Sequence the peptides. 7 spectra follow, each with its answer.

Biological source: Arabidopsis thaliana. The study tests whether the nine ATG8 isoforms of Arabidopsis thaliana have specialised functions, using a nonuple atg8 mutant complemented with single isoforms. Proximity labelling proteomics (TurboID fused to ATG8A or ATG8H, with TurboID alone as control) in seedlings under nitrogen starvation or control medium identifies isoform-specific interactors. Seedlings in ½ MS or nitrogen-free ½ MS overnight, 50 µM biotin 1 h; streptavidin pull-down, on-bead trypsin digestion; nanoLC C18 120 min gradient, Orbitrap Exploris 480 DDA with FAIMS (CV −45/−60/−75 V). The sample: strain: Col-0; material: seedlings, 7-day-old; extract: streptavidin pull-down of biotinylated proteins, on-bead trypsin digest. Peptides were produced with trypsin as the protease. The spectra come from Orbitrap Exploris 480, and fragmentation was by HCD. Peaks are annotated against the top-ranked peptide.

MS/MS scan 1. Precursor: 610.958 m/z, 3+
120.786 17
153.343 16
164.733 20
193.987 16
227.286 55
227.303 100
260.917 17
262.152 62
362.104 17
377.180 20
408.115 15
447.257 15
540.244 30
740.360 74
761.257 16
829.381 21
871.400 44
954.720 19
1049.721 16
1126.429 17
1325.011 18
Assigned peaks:
262.152: y2
362.104: internal MDD
377.180: y3
540.244: y4
740.360: y6
829.381: b8-H2O
871.400: y7
Top candidate: ITMDDLGTLMSLYDSR
Certainty: strong, 90%

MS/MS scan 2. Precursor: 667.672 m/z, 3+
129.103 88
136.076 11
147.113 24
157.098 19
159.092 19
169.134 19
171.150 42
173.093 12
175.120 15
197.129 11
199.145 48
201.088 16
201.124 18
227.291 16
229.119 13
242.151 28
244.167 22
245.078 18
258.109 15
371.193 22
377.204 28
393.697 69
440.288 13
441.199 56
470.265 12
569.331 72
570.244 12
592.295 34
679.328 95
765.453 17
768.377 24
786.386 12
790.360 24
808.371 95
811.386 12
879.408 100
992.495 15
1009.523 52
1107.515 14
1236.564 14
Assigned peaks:
129.103: y1-H2O
147.113: y1
169.134: internal PV-CO
171.150: a2
173.093: internal AE-CO
197.129: internal PV
199.145: b2
201.088: internal AE
201.124: internal VE-CO
229.119: internal VE
242.151: internal IQ
245.078: internal ED
258.109: internal QE
371.193: internal IQE
377.204: y3
440.288: b4
441.199: internal PVED
470.265: internal VIQE
569.331: b5
592.295: y5
679.328: y6
765.453: b7
790.360: y7-H2O
808.371: y7
879.408: y8
992.495: y9
1009.523: b9
1107.515: y10
1236.564: y11
Top candidate: VVIQEPVEDLAESSQTEK
Certainty: very strong, 99%

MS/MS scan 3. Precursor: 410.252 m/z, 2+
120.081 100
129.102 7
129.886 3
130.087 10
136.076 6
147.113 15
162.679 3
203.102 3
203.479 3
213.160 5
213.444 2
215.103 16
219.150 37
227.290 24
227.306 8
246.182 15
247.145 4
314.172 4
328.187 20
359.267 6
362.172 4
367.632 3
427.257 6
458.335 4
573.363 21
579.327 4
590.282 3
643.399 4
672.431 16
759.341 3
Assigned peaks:
120.081: immonium F
129.102: y1-H2O
130.087: y1-NH3
147.113: y1
213.160: internal VL
215.103: internal VD
219.150: a2
246.182: y2
247.145: b2
314.172: internal VDV
328.187: internal DVL
359.267: y3
362.172: b3
427.257: internal VDVL
458.335: y4
573.363: y5
672.431: y6
Top candidate: FVDVLVK
Certainty: very strong, 99%

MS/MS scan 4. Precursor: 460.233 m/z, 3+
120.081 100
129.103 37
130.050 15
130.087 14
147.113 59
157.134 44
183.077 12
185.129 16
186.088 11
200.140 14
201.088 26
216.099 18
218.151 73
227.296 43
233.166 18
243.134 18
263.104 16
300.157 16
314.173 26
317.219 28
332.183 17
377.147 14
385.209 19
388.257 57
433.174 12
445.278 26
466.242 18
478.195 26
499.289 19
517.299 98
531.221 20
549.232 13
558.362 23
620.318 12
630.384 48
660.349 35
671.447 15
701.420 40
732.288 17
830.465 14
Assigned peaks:
120.081: immonium F
129.103: y1-H2O
130.087: y1-NH3
147.113: y1
157.134: internal AL-CO
183.077: internal AE-H2O
185.129: internal AL
200.140: y2-H2O
201.088: internal AE
216.099: internal NT
218.151: y2
243.134: internal LE
263.104: b2
300.157: internal EAV
314.173: internal EAL
317.219: y3
377.147: b3
385.209: internal AEAL
388.257: y4
478.195: b4
499.289: y5-H2O
517.299: y5
531.221: b5-H2O
549.232: b5
630.384: y6
701.420: y7
732.288: b7-NH3
830.465: y8
Top candidate: FDNTAEALEAVAK
Certainty: very strong, 99%

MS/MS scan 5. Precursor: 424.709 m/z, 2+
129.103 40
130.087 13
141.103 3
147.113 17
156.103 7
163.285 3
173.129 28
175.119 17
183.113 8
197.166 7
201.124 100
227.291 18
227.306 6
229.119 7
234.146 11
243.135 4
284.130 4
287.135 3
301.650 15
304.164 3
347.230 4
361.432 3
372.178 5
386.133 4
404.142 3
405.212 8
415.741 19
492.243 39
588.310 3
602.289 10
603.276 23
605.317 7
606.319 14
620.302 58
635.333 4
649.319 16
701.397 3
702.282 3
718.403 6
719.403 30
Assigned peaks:
175.119: y1
201.124: a2
229.119: b2
287.135: y2-NH3
301.650: y5-H2O^2
304.164: y2
405.212: y3
492.243: y4
602.289: y5-H2O
603.276: y5-NH3
620.302: y5
Top candidate: DIQSTER
Certainty: very strong, 98%

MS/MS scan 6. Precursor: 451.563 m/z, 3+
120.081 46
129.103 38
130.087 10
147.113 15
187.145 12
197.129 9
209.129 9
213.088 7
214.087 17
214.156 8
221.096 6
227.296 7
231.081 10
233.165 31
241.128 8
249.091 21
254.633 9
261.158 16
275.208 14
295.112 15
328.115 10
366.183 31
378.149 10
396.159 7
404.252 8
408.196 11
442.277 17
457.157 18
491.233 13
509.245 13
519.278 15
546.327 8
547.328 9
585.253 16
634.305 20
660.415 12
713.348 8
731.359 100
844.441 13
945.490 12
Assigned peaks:
120.081: immonium F
129.103: y1-H2O
130.087: y1-NH3
147.113: y1
213.088: internal PD
221.096: internal M[Oxidation]T-CO
231.081: internal M[Oxidation]T-H2O
233.165: a2
249.091: internal M[Oxidation]T
261.158: b2
275.208: y2
295.112: internal FM[Oxidation]
328.115: internal PDD
366.183: y6^2
378.149: internal FM[Oxidation]T-H2O
396.159: internal FM[Oxidation]T
404.252: y3
408.196: b3
457.157: internal PDDE
491.233: b4-H2O
509.245: b4
519.278: y4
585.253: internal PDDEK
634.305: y5
713.348: y6-H2O
731.359: y6
844.441: y7
945.490: y8
Top candidate: LFM[Oxidation]TLPDDEKK
Certainty: very strong, 99%

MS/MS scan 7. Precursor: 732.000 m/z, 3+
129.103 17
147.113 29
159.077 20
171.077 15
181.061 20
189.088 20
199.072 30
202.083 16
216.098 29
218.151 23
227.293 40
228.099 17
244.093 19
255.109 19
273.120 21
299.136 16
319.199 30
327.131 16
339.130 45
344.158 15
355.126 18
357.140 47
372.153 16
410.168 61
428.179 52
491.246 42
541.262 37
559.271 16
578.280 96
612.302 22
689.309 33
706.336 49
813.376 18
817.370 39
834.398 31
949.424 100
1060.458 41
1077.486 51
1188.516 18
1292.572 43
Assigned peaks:
129.103: y1-H2O
147.113: y1
159.077: internal GT
189.088: a2
199.072: b2-H2O
202.083: internal NS
216.098: internal SQ
218.151: y2
244.093: internal QD
255.109: internal ANS-H2O
273.120: internal ANS
319.199: y3
344.158: internal SQQ
357.140: b4-H2O
372.153: internal QQD
428.179: b5-H2O
491.246: y5
541.262: b6-H2O
559.271: b6
578.280: y6
612.302: b7-H2O
689.309: y7-NH3
706.336: y7
813.376: b9-H2O
817.370: y8-NH3
834.398: y8
949.424: y9
1060.458: y10-NH3
1077.486: y10
1188.516: y11-NH3
1292.572: y12
Top candidate: ESGTALANSASQQDQQSGDTAK
Certainty: very strong, 99%